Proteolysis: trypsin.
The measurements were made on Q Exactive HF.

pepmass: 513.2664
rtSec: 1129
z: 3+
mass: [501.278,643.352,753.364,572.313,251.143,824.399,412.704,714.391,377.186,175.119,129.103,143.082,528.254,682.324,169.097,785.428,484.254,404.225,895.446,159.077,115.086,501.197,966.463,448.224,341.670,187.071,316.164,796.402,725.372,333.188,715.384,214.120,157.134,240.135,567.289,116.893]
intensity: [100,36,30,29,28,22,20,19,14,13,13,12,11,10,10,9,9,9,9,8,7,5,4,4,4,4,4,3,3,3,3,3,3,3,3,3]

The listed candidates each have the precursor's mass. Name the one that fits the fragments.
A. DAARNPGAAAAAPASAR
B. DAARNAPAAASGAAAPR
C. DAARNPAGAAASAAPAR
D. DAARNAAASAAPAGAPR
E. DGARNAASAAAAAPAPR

A, DAARNPGAAAAAPASAR.

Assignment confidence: high, 99%
Fragment matches:
* 175.12 = y1 +R
* 333.19 = y3 +SA
* 404.23 = y4 +A
* 501.28 = y5 +P
* 251.14 = y5^2+
* 572.31 = y6 +A
* 643.35 = y7 +A
* 714.39 = y8 +A
* 785.43 = y9 +A
* 187.07 = b2 +DA
* 528.25 = b5 +ARN
* 682.32 = b7 +PG
* 341.67 = b7^2+
* 753.36 = b8 +A
* 377.19 = b8^2+
* 824.40 = b9 +A
* 412.70 = b9^2+
* 895.45 = b10 +A
* 448.22 = b10^2+
* 316.16 = y3-17
* 484.25 = y5-17
* 159.08 = a2
* 725.37 = a8
* 796.40 = a9
* 115.09 = int AA-28
* 143.08 = int AA
* 169.10 = int AP
* 214.12 = int AAA
* 240.14 = int AAP